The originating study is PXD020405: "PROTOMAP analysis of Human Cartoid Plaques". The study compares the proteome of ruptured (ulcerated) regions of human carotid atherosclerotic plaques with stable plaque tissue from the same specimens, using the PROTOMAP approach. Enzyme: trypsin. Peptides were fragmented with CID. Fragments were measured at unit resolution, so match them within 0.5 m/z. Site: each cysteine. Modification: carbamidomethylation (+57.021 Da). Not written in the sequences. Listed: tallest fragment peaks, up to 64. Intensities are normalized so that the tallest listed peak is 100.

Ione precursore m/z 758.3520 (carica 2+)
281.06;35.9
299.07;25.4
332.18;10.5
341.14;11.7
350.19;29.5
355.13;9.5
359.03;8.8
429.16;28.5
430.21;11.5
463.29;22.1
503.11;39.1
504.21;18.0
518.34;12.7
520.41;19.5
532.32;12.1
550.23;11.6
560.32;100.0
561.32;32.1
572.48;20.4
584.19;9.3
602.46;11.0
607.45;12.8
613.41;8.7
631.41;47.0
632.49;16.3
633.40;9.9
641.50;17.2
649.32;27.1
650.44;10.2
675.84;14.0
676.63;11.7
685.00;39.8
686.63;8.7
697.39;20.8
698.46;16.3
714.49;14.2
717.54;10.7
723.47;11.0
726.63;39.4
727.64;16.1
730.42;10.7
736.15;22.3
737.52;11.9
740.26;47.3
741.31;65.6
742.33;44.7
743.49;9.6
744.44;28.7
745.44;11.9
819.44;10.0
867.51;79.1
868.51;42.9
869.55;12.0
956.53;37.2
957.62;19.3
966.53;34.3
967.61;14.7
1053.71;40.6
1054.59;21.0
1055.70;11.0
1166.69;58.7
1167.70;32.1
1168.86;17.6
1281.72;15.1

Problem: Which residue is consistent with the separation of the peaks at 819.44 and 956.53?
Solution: The two peaks differ by 137.09; this matches histidine (H), residue mass 137.06.

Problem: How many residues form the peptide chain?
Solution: 14 amino acid residues.

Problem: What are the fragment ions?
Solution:
560.32 → y_5
697.39 → y_6 +H
867.51 → y_8 +IG
966.53 → y_9 +V
1053.71 → y_10 +S
1166.69 → y_11 +L
550.23 → b_5
649.32 → b_6 +V
819.44 → b_8 +IG
956.53 → b_9 +H
532.32 → b_5-H2O
631.41 → b_6-H2O
744.44 → b_7-H2O
332.18 → b_3-H2O or y_3-H2O
350.19 → b_3 or y_3
463.29 → y_4 or b_4
641.50 → y_12(2+) or b_12(2+)
685.00 → y_13(2+) or b_13(2+)
1281.72 → y_12 or b_12
561.32 → y_5+i
632.49 → b_6-H2O+i
650.44 → b_6+i
745.44 → b_7-H2O+i
868.51 → y_8+i
957.62 → b_9+i
967.61 → y_9+i
1054.59 → y_10+i
1167.70 → y_11+i

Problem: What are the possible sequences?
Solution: {"M(+15.99)SDLSVIGHPIDSE": "near certain, 99%"}

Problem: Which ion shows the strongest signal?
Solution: What appears at m/z 560.32 is y_5, namely the last 5 residues (PIDSE), charge 1+.

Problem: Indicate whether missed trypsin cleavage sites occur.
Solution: Zero missed sites.

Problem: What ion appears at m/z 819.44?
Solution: For m/z 819.44, the assignment is b_8: the first 8 residues (MSDLSVIG), charge 1+.